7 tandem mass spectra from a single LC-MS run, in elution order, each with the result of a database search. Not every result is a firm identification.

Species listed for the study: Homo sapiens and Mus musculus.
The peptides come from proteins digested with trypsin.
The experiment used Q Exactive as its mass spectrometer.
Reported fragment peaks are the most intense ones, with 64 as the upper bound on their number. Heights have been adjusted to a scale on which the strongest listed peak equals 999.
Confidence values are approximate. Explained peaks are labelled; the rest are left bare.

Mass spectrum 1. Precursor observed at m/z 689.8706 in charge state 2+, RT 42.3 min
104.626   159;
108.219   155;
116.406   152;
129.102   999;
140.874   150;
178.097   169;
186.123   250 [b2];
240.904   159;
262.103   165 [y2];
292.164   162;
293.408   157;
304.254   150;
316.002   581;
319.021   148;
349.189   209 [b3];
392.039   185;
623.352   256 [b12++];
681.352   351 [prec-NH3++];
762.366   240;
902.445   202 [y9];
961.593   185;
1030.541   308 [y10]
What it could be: {"GKYKAALKADAQD": "90%"}
PTMs: none | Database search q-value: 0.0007 | Measured neutral mass: 1377.727 Da

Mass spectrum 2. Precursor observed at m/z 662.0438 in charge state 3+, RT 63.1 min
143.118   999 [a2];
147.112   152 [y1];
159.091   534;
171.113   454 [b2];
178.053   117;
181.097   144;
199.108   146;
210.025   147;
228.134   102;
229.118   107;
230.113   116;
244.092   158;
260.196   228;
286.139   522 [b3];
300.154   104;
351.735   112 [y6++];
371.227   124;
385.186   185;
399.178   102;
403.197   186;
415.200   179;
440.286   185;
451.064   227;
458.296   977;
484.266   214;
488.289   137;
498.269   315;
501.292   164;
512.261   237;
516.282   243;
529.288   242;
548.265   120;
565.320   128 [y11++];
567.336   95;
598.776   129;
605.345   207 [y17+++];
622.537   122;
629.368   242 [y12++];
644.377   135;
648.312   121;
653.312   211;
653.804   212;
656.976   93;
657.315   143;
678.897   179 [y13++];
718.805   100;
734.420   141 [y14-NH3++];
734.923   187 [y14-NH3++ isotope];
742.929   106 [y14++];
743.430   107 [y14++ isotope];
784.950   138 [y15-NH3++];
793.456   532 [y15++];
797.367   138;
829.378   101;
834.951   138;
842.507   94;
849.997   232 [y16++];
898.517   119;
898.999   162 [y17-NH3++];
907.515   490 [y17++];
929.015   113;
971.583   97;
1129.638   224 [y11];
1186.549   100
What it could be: {"GIDLTQVKGTGPDGRITKK": "99%"}
PTMs: none | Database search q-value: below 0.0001 | Measured neutral mass: 1983.110 Da

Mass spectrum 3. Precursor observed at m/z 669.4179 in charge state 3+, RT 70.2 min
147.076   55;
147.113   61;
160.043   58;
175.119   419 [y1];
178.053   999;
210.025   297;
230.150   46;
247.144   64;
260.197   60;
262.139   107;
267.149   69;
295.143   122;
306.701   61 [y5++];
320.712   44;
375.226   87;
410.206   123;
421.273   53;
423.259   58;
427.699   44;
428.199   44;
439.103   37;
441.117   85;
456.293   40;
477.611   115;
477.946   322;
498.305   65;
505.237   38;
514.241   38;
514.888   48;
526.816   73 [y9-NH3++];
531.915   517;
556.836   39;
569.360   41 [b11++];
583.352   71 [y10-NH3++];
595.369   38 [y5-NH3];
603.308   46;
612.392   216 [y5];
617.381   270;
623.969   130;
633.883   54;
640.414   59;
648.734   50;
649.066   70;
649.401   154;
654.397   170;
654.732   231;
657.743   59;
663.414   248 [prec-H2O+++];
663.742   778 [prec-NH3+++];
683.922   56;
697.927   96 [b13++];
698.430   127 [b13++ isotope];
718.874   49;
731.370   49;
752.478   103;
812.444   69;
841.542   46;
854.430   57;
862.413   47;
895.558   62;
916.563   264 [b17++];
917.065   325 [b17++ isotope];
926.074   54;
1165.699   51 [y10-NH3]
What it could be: {"VMLPKAALLVTTRPRALR": "60%"}
Measured neutral mass: 2005.232 Da

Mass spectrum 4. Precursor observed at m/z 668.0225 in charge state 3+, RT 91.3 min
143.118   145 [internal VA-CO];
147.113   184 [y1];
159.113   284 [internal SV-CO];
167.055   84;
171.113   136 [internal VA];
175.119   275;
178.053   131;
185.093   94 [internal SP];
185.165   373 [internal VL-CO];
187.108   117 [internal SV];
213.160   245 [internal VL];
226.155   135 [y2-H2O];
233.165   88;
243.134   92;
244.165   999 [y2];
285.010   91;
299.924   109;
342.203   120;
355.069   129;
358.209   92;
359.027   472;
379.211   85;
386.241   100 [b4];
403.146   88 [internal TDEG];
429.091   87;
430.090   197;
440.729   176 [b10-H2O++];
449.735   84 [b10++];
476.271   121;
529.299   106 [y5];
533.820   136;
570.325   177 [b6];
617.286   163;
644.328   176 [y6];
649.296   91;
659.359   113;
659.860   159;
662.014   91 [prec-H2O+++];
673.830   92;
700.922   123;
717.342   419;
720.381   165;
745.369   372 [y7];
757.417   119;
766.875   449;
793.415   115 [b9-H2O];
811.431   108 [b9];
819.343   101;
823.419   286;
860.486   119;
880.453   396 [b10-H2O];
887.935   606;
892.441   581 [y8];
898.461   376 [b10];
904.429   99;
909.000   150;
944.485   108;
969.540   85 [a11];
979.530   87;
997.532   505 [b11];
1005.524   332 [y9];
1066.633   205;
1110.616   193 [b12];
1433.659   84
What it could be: {"KVASPSPSGSVLFTDEGVPK": "99%"}
PTMs: none | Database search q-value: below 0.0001 | Measured neutral mass: 2001.046 Da

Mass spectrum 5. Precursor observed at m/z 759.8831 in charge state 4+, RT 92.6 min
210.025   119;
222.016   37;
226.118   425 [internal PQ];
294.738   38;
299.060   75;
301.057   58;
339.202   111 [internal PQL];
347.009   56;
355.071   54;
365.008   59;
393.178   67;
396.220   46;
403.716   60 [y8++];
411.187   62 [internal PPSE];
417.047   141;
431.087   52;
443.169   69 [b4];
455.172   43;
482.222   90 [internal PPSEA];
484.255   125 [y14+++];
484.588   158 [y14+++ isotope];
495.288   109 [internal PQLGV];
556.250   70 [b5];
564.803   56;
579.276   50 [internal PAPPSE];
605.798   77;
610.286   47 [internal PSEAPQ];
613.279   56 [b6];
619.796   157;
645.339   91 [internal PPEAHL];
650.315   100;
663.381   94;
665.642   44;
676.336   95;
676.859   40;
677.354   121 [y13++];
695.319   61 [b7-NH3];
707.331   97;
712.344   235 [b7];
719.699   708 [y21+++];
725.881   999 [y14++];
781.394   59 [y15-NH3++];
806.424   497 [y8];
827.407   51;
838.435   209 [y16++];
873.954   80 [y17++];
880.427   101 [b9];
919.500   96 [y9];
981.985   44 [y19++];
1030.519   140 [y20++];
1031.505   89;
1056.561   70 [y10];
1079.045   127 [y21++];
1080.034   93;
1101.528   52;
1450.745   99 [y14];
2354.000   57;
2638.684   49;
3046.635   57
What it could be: {"GC(+57.02)PQLGVPAPPSEAPQPPEAHLPHSAAPAR": "90%"}
PTMs: carbamidomethylation on C2 | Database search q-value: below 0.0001 | Measured neutral mass: 3035.503 Da

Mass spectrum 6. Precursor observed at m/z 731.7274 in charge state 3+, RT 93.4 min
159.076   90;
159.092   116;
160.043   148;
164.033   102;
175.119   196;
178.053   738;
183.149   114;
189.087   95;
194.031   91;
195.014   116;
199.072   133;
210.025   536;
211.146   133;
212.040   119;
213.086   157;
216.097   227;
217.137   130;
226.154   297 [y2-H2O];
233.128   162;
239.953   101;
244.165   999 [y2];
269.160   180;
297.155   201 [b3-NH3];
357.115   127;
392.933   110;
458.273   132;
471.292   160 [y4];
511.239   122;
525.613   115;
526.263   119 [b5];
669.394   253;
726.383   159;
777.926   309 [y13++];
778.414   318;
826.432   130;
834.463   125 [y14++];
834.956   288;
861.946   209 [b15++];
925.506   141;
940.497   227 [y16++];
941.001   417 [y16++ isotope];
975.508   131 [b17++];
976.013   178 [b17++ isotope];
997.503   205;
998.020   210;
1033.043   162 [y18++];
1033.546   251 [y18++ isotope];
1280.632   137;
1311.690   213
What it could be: {"KANPDLPILIREC(+57.02)SDVQPK": "90%"}
PTMs: carbamidomethylation on C13 | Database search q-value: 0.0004 | Measured neutral mass: 2192.160 Da

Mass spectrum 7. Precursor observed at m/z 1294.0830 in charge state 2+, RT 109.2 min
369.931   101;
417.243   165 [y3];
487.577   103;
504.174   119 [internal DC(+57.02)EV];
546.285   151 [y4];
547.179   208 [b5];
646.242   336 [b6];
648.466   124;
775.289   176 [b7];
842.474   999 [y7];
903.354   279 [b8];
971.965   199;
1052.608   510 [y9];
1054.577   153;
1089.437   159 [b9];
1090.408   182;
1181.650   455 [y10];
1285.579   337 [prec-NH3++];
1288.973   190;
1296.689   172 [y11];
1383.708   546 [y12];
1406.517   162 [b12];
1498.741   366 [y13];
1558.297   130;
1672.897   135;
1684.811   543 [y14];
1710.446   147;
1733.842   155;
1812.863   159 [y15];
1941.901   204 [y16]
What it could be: {"AADC(+57.02)EVEQWDSDEPIPAKELER": "99%"}
PTMs: carbamidomethylation on C4 | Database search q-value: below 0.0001 | Measured neutral mass: 2586.151 Da